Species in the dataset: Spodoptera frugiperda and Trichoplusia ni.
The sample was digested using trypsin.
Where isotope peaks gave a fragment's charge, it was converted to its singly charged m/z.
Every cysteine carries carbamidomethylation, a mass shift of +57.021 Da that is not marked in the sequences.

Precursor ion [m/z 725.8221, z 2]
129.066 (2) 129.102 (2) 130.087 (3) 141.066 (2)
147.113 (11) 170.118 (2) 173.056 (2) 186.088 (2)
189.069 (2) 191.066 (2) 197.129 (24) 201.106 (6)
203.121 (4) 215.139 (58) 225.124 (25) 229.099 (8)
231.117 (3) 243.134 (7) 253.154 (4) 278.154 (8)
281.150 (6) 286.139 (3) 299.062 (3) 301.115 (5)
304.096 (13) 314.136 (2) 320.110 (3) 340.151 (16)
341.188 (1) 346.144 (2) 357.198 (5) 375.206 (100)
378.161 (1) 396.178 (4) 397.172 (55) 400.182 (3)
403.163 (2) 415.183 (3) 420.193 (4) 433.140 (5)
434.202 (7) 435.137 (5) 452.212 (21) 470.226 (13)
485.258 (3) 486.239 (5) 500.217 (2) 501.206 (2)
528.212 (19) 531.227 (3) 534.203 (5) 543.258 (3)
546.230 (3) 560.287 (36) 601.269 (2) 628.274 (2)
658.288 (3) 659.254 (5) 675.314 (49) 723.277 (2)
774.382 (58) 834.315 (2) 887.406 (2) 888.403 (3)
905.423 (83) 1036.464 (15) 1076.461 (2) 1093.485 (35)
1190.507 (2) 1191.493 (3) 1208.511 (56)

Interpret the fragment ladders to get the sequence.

Since the precursor at m/z 725.8221 has charge 2+, its neutral mass is 1449.630 Da.

Stepping through the y ions from the C-terminus, beginning from water plus a proton (19.018):
y1 147.113: +128.095 = K
y2 278.154: +131.041 = M
y3 375.206: +97.052 = P
y5 560.287: +185.081 = a gap (could be A + N, or G + Q, in either order)
y6 675.314: +115.027 = D
y7 774.382: +99.068 = V
y8 905.423: +131.041 = M
y9 1036.464: +131.041 = M
y10 1093.485: +57.021 = G
y11 1208.511: +115.026 = tentatively D
Delta mass, final y ion to intact peptide (MH+): 242.13 = a gap (could be E + L/I, or K + N, in either order)

b series, N-terminal end first, starting from the mass of a proton (1.007):
b2 243.134: +242.127 = a gap (could be E + L/I, or K + N, in either order)
b4 415.183: +172.049 = a gap (could be D + G, in either order)

These singly charged ions give only part of the sequence: <gap 242.127><gap 115.026>GMMVD<gap 185.081>PMK.

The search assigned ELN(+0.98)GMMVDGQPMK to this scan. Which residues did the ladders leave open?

The gap of 242.127 is EL, calculated 242.127.
The gap of 115.026 is N(+0.98), calculated 115.027.
The gap of 185.081 is GQ, calculated 185.080.
Whole peptide: calculated 1449.630 Da, measured 1449.630.

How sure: 99%
Ions assigned:
  129.102 y1-18
  130.087 y1-17
  147.113 y1
  173.056 int(N(+0.98)G)
  186.088 int(GQ)
  189.069 int(GM)
  201.106 int(PM-28)
  203.121 int(MV-28)
  215.139 a2
  225.124 b2-18
  229.099 int(PM)
  231.117 int(MV)
  243.134 b2
  278.154 y2
  286.139 int(LN(+0.98)G)
  301.115 int(DGQ)
  304.096 int(N(+0.98)GM)
  320.110 int(GMM)
  340.151 b3-18
  346.144 int(MVD)
  357.198 y3-18
  375.206 y3
  397.172 b4-18
  400.182 int(VDGQ)
  403.163 int(MVDG)
  415.183 b4
  435.137 int(N(+0.98)GMM)
  485.258 y4-18
  486.239 y4-17
  528.212 b5-18
  543.258 y5-17
  560.287 y5
  658.288 y6-17
  659.254 b6-18
  675.314 y6
  774.382 y7
  887.406 y8-18
  888.403 y8-17
  905.423 y8
  1036.464 y9
  1076.461 y10-17
  1093.485 y10
  1190.507 y11-18
  1191.493 y11-17
  1208.511 y11